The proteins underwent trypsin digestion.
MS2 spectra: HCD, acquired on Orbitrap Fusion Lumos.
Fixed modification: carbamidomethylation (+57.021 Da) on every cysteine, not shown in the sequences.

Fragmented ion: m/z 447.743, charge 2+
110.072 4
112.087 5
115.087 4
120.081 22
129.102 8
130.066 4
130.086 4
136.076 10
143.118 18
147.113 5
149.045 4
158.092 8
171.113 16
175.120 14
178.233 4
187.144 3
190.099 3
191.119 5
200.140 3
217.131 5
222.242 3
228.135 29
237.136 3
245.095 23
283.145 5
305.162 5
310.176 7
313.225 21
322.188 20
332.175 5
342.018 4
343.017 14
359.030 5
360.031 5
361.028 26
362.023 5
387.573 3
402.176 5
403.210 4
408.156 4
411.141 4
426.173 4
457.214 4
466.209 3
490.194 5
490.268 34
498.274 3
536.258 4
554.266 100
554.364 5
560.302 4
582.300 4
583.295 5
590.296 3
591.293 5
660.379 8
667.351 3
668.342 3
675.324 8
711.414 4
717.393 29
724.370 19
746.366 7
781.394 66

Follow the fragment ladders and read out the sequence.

Precursor at m/z 447.743 and 2+, hence neutral mass 893.471 Da.

y ladder as read from the C-terminus, with water plus a proton (19.018) as the base:
y1 147.113: +128.095 = K
y2 310.176: +163.063 = Y
y3 457.214: +147.038 = M(+15.99)
y4 554.266: +97.052 = P
y5 667.351: +113.085 = L/I
y6 724.370: +57.019 = G
y7 781.394: +57.024 = G
From: last y ion; to: whole peptide (MH+); difference: 113.08 = L/I

b series | from N-terminus | start H+ (1.007):
b2 171.113: +170.106 = a mass that would fit A + V, or G + L/I
b3 228.135: +57.022 = G

The match is the peptide LGGIPM(+15.99)YK. Its calculated mass is 893.468 Da. The steps do not tell L from I, so the letters chosen there are not shown by the ladders.

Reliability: 99%
Labelled peaks: 129.102 (y(1)-H2O); 130.086 (y(1)-NH3); 136.076 (imm. Y); 143.118 (a(2)); 147.113 (y(1)); 171.113 (b(2)); 200.140 (a(3)); 228.135 (b(3)); 245.095 (int PM(+15.99)); 310.176 (y(2)); 457.214 (y(3)); 490.268 (y(4)-CH4SO); 536.258 (y(4)-H2O); 554.266 (y(4)); 660.379 (y(6)-CH4SO); 667.351 (y(5)); 717.393 (y(7)-CH4SO); 724.370 (y(6)); 781.394 (y(7))